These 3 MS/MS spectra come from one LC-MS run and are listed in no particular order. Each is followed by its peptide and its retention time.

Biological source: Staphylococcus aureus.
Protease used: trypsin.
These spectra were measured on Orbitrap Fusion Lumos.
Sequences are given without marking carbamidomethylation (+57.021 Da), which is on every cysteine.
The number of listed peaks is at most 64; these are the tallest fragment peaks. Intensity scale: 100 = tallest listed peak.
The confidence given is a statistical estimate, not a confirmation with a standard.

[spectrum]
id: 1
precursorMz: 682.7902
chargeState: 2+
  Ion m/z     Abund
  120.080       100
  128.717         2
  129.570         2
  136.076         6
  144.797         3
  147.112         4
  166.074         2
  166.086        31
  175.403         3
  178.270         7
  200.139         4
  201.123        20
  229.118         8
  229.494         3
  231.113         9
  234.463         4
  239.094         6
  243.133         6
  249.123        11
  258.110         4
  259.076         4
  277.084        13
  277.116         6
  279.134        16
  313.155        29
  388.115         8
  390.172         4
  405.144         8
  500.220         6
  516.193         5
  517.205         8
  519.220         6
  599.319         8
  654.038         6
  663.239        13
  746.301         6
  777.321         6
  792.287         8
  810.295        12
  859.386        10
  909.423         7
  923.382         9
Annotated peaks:
120.080,imm(F)
166.086,y1
243.133,int. EL
249.123,a2
258.110,int. EQ
259.076,int. M[Oxidation]E-H2O
277.084,int. M[Oxidation]E
277.116,b2
313.155,y2
405.144,int. EQM[Oxidation]
663.239,b5-H2O
746.301,b6-CH4SO
792.287,b6-H2O
810.295,b6
859.386,b7-CH4SO
923.382,b7
Ranking:
  EFEQM[Oxidation]ELEFF (prob. 0.99)
Recorded at 124.3 min

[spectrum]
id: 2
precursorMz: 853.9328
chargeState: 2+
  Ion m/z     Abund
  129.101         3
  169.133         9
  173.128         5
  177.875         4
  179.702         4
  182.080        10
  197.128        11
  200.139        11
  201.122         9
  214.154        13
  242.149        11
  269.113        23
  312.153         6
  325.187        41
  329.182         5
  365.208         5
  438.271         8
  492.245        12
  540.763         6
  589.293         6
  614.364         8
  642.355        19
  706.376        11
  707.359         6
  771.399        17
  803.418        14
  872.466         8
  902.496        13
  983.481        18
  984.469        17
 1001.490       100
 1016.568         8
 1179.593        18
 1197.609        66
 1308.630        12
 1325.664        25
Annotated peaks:
169.133,int. PV-CO
173.128,int. LS-CO
182.080,y1
197.128,int. PV
201.122,int. LS
214.154,int. QL-CO
242.149,int. QL
269.113,y2
325.187,int. PVQ
329.182,int. QLS
438.271,int. PVQL
492.245,y4-H2O
540.763,b10-H2O++
614.364,a6
642.355,b6
706.376,y6
771.399,b7
983.481,b9-H2O
984.469,b9-NH3
1001.490,b9
1179.593,b11-H2O
1197.609,b11
1308.630,b12-NH3
1325.664,b12
Ranking:
  KNTQGIETEPVQLSY (prob. 0.99)
Recorded at 48.1 min

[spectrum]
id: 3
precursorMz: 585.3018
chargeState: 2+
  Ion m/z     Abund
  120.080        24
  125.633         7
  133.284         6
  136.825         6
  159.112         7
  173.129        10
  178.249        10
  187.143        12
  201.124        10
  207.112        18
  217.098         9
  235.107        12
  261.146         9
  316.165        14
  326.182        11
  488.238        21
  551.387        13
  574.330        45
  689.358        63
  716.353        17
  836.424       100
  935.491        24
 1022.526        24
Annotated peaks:
120.080,imm(F)
207.112,a2
217.098,b2-H2O
235.107,b2
316.165,b3-H2O
574.330,y5
689.358,y6
836.424,y7
935.491,y8
1022.526,y9
Ranking:
  FSVFDGQTIR (prob. 0.99)
Recorded at 57.5 min